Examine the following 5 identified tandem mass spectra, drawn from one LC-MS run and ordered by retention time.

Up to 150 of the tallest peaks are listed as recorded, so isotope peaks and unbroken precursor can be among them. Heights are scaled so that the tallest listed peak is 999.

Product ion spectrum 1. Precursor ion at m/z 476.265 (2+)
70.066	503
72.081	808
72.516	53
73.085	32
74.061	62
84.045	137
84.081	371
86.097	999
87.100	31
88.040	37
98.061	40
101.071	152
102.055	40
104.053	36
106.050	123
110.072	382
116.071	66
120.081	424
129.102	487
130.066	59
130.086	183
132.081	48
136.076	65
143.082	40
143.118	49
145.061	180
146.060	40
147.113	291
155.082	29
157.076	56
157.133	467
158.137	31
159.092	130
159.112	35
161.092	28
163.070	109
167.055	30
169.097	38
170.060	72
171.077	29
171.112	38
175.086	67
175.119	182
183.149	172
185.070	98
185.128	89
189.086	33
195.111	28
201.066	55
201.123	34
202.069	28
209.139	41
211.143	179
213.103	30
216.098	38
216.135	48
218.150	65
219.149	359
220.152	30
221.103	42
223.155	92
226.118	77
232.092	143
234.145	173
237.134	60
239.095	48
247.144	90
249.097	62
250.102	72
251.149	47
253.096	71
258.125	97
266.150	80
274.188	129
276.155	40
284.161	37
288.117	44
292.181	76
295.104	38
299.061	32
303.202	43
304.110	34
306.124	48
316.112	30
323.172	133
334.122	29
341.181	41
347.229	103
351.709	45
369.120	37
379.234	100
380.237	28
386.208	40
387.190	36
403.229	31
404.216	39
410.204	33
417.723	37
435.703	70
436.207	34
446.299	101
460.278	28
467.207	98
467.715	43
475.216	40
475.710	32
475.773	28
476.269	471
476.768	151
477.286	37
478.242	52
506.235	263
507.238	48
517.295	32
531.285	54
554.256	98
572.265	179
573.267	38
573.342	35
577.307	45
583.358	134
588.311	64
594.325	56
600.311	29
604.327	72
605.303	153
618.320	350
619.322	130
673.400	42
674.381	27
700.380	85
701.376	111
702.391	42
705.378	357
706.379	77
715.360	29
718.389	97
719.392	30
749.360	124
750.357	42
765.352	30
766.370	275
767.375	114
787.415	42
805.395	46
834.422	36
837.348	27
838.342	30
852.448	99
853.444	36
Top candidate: [Gln->pyro-Glu]-QASVHVLSK
Confidence in the match: 98%
Also possible: none
Molecular formula: C42H70N12O13
Annotated peaks: 147.113 y1, 234.145 y2, 347.229 y3, 446.299 y4, 583.358 y5, 292.181 y5(2+), 506.235 b5, 605.303 b6, 718.389 b7, 129.102 y1-H2O, 130.086 y1-NH3, 216.135 y2-H2O, 700.380 b7-H2O, 787.415 b8-H2O, 84.045 a1, 155.082 a2, 478.242 a5, 577.307 a6, 476.269 precursor(2+), 72.081 imm V, 84.081 imm K-NH3, 86.097 imm L/I, 101.071 imm Q, 110.072 imm H, 73.085 imm V 13C, 87.100 imm L/I 13C, 476.768 precursor(2+) 13C, 507.238 b5 13C, 719.392 b7 13C

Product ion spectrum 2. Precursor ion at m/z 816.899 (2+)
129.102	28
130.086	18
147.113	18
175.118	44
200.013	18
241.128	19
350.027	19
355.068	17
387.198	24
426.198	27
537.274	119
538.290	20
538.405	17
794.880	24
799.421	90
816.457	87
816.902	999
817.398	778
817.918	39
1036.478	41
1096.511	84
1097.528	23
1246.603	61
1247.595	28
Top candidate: TREPLPESADAYQR
Confidence in the match: 90%
Also possible: none
Molecular formula: C69H109N21O25 | From protein: SNAP25 homologous protein SNAP33 (SNAP33, Q9S7P9) | Position in protein: 220-233
Annotated peaks: 175.118 y1, 537.274 y4, 1036.478 y9, 1246.603 y11, 387.198 b3, 1096.511 b10, 241.128 b2-NH3, 816.902 precursor(2+), 817.398 precursor(2+) 13C

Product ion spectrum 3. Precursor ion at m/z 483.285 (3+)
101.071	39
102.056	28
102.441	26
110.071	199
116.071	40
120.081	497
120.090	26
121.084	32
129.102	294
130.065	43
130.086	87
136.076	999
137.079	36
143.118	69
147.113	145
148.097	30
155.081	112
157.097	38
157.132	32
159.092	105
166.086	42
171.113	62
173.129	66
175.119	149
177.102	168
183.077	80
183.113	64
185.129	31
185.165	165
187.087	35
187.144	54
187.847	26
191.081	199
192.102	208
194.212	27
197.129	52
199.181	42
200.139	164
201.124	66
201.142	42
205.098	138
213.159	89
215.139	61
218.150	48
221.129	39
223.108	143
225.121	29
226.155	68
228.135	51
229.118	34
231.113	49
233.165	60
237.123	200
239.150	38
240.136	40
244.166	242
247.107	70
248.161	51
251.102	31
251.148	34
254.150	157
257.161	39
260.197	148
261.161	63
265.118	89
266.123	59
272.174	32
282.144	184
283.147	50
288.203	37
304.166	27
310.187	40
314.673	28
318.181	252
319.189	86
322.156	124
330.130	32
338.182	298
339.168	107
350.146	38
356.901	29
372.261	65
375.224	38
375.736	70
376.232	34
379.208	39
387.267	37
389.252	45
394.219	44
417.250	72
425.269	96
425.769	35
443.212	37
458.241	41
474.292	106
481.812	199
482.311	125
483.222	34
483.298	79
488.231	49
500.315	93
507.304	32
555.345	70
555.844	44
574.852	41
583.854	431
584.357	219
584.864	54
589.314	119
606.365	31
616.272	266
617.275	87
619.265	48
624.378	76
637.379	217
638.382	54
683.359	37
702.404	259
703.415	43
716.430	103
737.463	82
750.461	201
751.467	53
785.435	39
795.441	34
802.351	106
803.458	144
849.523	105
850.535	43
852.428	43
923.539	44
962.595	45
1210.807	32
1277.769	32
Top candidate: [Gln->pyro-Glu]-QAVGFLVIHQKPK
Confidence in the match: 99%
Also possible: none
Molecular formula: C69H110N18O16
Annotated peaks: 147.113 y1, 244.166 y2, 372.261 y3, 500.315 y4, 637.379 y5, 319.189 y5(2+), 750.461 y6, 375.736 y6(2+), 849.523 y7, 425.269 y7(2+), 555.345 y9(2+), 583.854 y10(2+), 183.077 b2, 282.144 b3, 339.168 b4, 129.102 y1-H2O, 130.086 y1-NH3, 226.155 y2-H2O, 482.311 y4-H2O, 265.118 b3-NH3, 155.081 a2, 254.150 a3, 228.135 internal-AVG, 304.166 internal-VGF, 318.181 internal-GFL, 379.208 internal-IHQ, 394.219 internal-HQK, 417.250 internal-VGFL, 507.304 internal-IHQK, 101.071 imm Q, 110.071 imm H, 120.081 imm F, 121.084 imm F 13C, 283.147 b3 13C, 425.769 y7(2+) 13C, 555.844 y9(2+) 13C, 584.357 y10(2+) 13C, 584.864 y10(2+) 13C2, 638.382 y5 13C, 751.467 y6 13C

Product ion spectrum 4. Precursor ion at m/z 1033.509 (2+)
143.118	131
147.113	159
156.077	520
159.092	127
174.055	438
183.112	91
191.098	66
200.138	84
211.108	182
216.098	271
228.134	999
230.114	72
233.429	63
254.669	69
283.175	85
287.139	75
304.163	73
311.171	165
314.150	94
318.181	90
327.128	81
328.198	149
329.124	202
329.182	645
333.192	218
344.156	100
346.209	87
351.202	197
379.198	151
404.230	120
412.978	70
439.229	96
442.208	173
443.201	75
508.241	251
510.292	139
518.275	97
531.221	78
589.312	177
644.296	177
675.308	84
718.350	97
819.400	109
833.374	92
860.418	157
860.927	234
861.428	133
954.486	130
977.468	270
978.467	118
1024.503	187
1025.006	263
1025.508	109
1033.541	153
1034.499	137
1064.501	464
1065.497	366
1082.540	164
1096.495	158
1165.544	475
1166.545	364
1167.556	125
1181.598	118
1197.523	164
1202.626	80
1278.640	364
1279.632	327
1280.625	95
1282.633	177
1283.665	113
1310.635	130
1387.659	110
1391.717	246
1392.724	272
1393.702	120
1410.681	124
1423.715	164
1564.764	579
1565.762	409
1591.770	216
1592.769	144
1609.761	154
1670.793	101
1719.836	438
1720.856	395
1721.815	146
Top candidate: QPGLEMQTVQSELDLSYK
Confidence in the match: 90%
Also possible: none
Molecular formula: C89H144N22O32S
Annotated peaks: 147.113 y1, 510.292 y4, 954.486 y8, 1082.540 y9, 1181.598 y10, 1282.633 y11, 1670.793 y14, 1392.724 y12-H2O, 1393.702 y12-NH3, 379.198 b4-NH3, 508.241 b5-NH3, 1423.715 b13-H2O, 1024.503 precursor-H2O(2+), 1025.006 precursor-NH3(2+), 1025.508 precursor-NH3(2+) 13C

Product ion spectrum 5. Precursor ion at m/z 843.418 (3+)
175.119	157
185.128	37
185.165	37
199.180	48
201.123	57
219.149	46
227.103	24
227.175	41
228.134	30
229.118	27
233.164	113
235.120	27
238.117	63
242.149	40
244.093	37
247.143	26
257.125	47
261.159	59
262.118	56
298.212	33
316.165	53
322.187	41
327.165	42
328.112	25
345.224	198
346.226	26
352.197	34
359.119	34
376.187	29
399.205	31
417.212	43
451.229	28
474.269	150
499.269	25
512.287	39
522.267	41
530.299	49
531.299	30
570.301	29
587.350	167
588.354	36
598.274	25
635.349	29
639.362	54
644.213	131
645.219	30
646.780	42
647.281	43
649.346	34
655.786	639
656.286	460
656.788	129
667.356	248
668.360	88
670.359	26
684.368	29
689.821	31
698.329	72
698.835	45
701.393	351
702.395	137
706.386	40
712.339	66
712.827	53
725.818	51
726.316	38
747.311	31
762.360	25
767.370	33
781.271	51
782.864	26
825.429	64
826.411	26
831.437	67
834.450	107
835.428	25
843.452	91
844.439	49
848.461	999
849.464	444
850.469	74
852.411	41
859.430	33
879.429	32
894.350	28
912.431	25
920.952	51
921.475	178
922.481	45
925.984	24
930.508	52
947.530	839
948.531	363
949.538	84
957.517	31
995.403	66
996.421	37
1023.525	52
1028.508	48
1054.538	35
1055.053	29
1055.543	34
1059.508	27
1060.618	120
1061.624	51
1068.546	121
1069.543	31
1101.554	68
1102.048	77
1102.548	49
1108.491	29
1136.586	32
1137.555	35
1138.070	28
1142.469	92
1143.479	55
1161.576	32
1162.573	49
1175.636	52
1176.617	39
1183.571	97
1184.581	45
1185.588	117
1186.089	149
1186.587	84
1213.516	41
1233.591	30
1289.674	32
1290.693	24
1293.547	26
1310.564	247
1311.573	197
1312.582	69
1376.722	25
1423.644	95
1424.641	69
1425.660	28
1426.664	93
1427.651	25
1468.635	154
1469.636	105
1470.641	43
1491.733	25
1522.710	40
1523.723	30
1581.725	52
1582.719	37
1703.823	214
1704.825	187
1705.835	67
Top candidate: GTPAFTLHPDDSNDIVFNLEGIR
Confidence in the match: 99%
Also possible: none
Molecular formula: C112H170N30O37
Annotated peaks: 175.119 y1, 345.224 y3, 474.269 y4, 587.350 y5, 701.393 y6, 848.461 y7, 947.530 y8, 1060.618 y9, 1175.636 y10, 1289.674 y11, 1376.722 y12, 1491.733 y13, 1703.823 y15, 852.411 y15(2+), 920.952 y16(2+), 1101.554 y19(2+), 1185.588 y21(2+), 327.165 b4, 825.429 b8, 1468.635 b14, 1581.725 b15, 684.368 y6-NH3, 831.437 y7-NH3, 930.508 y8-NH3, 912.431 y16-NH3(2+), 238.117 b3-H2O, 670.359 b7-H2O, 725.818 b14-H2O(2+), 228.134 a3, 201.123 internal-DI-CO, 219.149 internal-VF-CO, 229.118 internal-DI, 235.120 internal-HP, 247.143 internal-VF, 262.118 internal-FN, 316.165 internal-PAF, 328.112 internal-PDD, 352.197 internal-TLH, 417.212 internal-TPAF, 499.269 internal-FTLH, 530.299 internal-PAFTL, 644.213 internal-PDDSND, 667.356 internal-PAFTLH, 346.226 y3 13C, 531.299 internal-PAFTL 13C, 588.354 y5 13C, 645.219 internal-PDDSND 13C, 668.360 internal-PAFTLH 13C, 702.395 y6 13C, 726.316 b14-H2O(2+) 13C, 849.464 y7 13C, 850.469 y7 13C2, 948.531 y8 13C, 949.538 y8 13C2, 1061.624 y9 13C, 1102.048 y19(2+) 13C, 1102.548 y19(2+) 13C2, 1186.089 y21(2+) 13C, 1186.587 y21(2+) 13C2, 1469.636 b14 13C, 1470.641 b14 13C2, 1582.719 b15 13C, 1704.825 y15 13C, 1705.835 y15 13C2

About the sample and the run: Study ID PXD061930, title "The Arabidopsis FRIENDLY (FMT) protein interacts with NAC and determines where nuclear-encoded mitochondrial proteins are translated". This sample is of Arabidopsis thaliana origin. Recorded for this sample: material: seedlings; time: 8 days growth, 6 h biotin labelling; medium: liquid medium; extract: streptavidin-purified biotinylated proteins, on-bead trypsin digest. For digestion, trypsin was used. Instrument = Q Exactive Plus.